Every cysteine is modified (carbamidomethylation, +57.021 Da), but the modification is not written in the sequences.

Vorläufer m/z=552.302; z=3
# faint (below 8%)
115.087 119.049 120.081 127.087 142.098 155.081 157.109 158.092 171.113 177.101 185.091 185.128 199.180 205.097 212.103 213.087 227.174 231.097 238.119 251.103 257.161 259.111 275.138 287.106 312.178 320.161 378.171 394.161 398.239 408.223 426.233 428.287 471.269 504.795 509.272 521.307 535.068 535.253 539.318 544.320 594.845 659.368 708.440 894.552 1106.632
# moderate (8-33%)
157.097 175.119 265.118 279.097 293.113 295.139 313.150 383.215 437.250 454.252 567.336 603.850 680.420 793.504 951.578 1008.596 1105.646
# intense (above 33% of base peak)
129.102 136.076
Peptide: GVYETPGGTILLAAHR [almost certain, 99%]
Elemental formula: C74H119N21O22
Explained intensity: 81%
Bonds covered: 14 of 15
Source protein: Argininosuccinate synthase (argG, B8GXL9)
Protein's organism: Caulobacter vibrioides
Observed mass: 1653.884 Da
Fragment assignments:
m/z 127.087: int PG-28
m/z 129.102: a2
m/z 136.076: imm. Y
m/z 155.081: int PG
m/z 157.097: b2
m/z 157.109: y1-18
m/z 158.092: y1-17
m/z 175.119: y1
m/z 185.128: int LA
m/z 199.180: int IL-28
m/z 212.103: int PGG
m/z 213.087: int ET-18
m/z 227.174: int IL
m/z 231.097: int ET
m/z 265.118: int YE-28
m/z 293.113: int YE
m/z 312.178: y2
m/z 313.150: int TPGG
m/z 320.161: b3
m/z 383.215: y3
m/z 394.161: int YET
m/z 426.233: int PGGTI
m/z 454.252: y4
m/z 539.318: int PGGTIL
m/z 544.320: y11-18(2+)
m/z 567.336: y5
m/z 594.845: y12-18(2+)
m/z 603.850: y12(2+)
m/z 659.368: y13-18(2+)
m/z 680.420: y6
m/z 793.504: y7
m/z 894.552: y8
m/z 951.578: y9
m/z 1008.596: y10
m/z 1105.646: y11

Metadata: Source species: Caulobacter vibrioides. The sample: strain: NA1000 derivative; material: cells; extract: anti-FLAG co-immunoprecipitation after formaldehyde crosslinking. The enzyme used for digestion was trypsin. Data were collected with HCD fragmentation on Q Exactive Plus.